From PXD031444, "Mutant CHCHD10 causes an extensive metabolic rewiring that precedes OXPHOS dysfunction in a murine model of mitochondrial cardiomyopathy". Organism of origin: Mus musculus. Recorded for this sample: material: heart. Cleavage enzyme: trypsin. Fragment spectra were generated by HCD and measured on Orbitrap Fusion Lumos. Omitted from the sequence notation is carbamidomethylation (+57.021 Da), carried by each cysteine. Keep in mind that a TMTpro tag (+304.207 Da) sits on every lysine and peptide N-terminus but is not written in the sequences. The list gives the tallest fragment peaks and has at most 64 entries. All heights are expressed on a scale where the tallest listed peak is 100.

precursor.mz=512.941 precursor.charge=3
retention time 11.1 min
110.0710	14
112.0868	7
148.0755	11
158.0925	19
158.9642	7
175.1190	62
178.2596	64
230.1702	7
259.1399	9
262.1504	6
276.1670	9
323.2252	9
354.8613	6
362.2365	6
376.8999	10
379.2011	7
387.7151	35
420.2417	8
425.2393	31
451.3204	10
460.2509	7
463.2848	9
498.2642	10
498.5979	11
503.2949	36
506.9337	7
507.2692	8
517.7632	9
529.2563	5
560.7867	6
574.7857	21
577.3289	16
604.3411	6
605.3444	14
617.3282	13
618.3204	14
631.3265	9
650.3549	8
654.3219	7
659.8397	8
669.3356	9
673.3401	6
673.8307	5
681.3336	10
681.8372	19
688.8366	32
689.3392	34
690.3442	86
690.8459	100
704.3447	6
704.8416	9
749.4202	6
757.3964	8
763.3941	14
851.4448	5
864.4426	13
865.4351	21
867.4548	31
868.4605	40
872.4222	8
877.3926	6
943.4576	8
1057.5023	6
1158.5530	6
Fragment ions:
112.0868 → Imm-R-NH3
158.0925 → y1-NH3
175.1190 → y1
259.1399 → y2-NH3
276.1670 → y2
362.2365 → b1
379.2011 → y6-NH3++
387.7151 → y6++
460.2509 → b6++
463.2848 → b2
503.2949 → y4
506.9337 → parent-H2O+++
507.2692 → parent-NH3+++
517.7632 → b7++
529.2563 → y9-NH3++
574.7857 → b8++
577.3289 → b3
618.3204 → y5
631.3265 → b9++
673.3401 → b10-NH3++
757.3964 → y6-NH3
763.3941 → b5
872.4222 → y7-NH3
943.4576 → y8-NH3
1057.5023 → y9-NH3
1158.5530 → y10-NH3
Rank 1: GTNADRDNLTR
Probability: 0.99
Monoisotopic mass: 1535.7977 Da; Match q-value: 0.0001; Measured neutral mass: 1535.801 Da